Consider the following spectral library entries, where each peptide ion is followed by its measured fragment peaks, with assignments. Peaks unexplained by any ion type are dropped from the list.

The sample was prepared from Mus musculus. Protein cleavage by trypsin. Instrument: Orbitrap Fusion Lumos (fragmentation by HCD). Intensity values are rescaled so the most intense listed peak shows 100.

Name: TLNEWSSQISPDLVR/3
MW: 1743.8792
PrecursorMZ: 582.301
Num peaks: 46
159.0917 18 immonium W
175.1190 24 y1
185.0921 5 int(SP)
187.1441 57 a2
197.1286 4 b2-H2O
198.0874 3 int(SQ-H2O)
200.1395 5 int(LN-CO)
201.1235 4 int(IS)
213.0871 14 int(PD)
215.1391 15 b2
216.0979 14 int(SQ)
226.0823 7 int(NE-H2O)
228.1343 15 int(LN)
229.1183 3 int(DL)
244.0928 22 int(NE)
257.1611 5 y2-NH3
274.1875 6 y2
300.1191 10 int(SPD)
300.1791 18 y5++
311.1715 3 b3-H2O
312.1556 4 b3-NH3
326.1713 17 int(PDL)
329.1822 10 b3
357.1771 4 int(LNE)
370.2452 5 y3-NH3
387.2717 54 y3
413.2032 8 int(ISPD)
425.2397 4 int(PDLV)
430.1722 16 int(NEW)
440.2144 3 b4-H2O
458.2247 16 b4
485.2720 6 y4-NH3
502.2985 30 y4
517.2040 5 int(NEWS)
599.3512 98 y5
616.3082 4 a5
644.3038 7 b5
669.3565 6 y6-NH3
686.3828 100 y6
713.3248 4 b6-H2O
731.3347 6 b6
799.4668 49 y7
910.4980 8 y8-NH3
927.5245 7 y8
1014.5559 8 y9
1101.5885 10 y10
Certainty: 99%

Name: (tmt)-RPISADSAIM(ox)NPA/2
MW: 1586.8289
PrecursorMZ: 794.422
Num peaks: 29
187.1075 100 y2
230.1700 72 tag ion
262.0856 12 int(M(ox)N)
284.1240 17 y3-NH3
301.1506 8 y3
386.2714 19 b1
431.1598 8 y4-NH3
435.2560 51 b6++
478.7719 24 b7++
505.2855 14 b8-H2O++
514.2905 91 b8++
570.8327 73 b9++
644.3506 35 b10++
701.3715 14 b11++
762.4213 11 parent-CH4SO++
852.4761 13 b6-NH3
869.5043 59 b6
939.5087 9 b7-NH3
956.5359 20 b7
999.5784 43 a8
1010.5468 17 b8-NH3
1027.5734 78 b8
1112.6626 97 a9
1140.6565 47 b9
1223.6958 32 b10-CH4SO
1287.6855 9 b10
1337.7386 48 b11-CH4SO
1373.7396 10 a11
1401.7354 11 b11
Certainty: 99%

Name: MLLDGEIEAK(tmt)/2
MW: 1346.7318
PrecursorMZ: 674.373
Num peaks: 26
187.0713 7 int(GE)
199.1806 7 int(LL-CO)
201.1234 7 int(LD-CO)
217.1369 100 a2
227.1753 4 int(LL)
229.1182 11 int(LD)
230.1701 37 tag ion
243.1340 7 int(EI)
245.1318 45 b2
286.1399 8 int(LDG)
302.0983 22 int(DGE)
342.2026 6 int(LLD)
358.2168 5 b3
376.2758 53 y1
415.1827 16 int(LDGE)
447.3131 71 y2
473.2421 4 b4
558.3455 13 y3-H2O
576.3556 97 y3
689.4395 73 y4
818.4823 15 y5
875.5032 48 y6
972.5203 5 y7-H2O
990.5298 54 y7
1085.6033 4 y8-H2O
1103.6139 22 y8
Certainty: 99%

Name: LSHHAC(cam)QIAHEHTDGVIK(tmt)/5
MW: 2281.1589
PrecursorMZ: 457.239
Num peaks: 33
173.1286 2 a2
181.1086 2 int(HA-CO)
209.1036 6 int(HA)
221.1036 3 int(HT-H2O)
225.0985 5 int(SH)
230.1705 10 tag ion
239.1142 2 int(HT)
245.1839 2 y2++
249.0986 3 int(HE-H2O)
267.1093 5 int(HE)
275.1256 4 int(HH)
320.1724 4 b3-H2O
338.1466 2 int(AHE)
338.1830 5 b3
344.1473 2 int(SHH-H2O)
353.6589 2 b6++
354.1417 2 int(HTD)
359.2502 2 y1-NH3
362.1576 2 int(SHH)
376.2765 100 y1
411.1632 6 int(HTDG)
417.6885 6 b7++
433.1956 2 int(SHHA)
447.2474 4 a4
475.2423 3 b4
489.3609 38 y2
497.1935 2 int(HAC(cam)Q)
546.2794 4 b5
706.3123 5 b6
810.3585 2 b14-H2O++
819.3738 3 b14++
834.3695 8 b7
1018.4904 3 b9
Certainty: 99%

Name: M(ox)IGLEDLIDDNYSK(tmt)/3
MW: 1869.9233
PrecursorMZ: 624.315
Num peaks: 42
136.0757 37 immonium Y
143.1178 3 int(IG-CO)
171.1128 2 int(IG)
197.1284 2 b2-CH4SO
201.1234 4 int(DL-CO)
203.0662 3 int(DD-CO)
229.1182 5 int(DL)
230.0770 3 int(DN)
230.1701 19 tag ion
231.0610 5 int(DD)
233.1317 23 a2
245.0767 3 int(ED)
254.1498 3 b3-CH4SO
261.1268 15 b2
318.1483 13 b3
345.1047 3 int(DDN)
358.1612 5 int(LED)
376.2758 43 y1
403.2374 4 a4
415.1825 7 int(GLED)
431.2323 6 b4
445.2976 3 y2-H2O
463.3079 100 y2
560.2750 4 b5
608.3604 2 y3-H2O
611.3033 7 b6-CH4SO
626.3708 27 y3
657.2908 6 b6-H2O
675.3016 25 b6
723.3871 7 y4-NH3
724.3870 13 b7-CH4SO
740.4135 9 y4
760.3903 6 a7
770.3756 4 b7-H2O
788.3861 11 b7
838.4138 10 y5-NH3
855.4402 6 y5
952.4552 3 y6-H2O
953.4403 21 y6-NH3
970.4666 14 y6
1066.5244 3 y7-NH3
1083.5518 2 y7
Certainty: 99%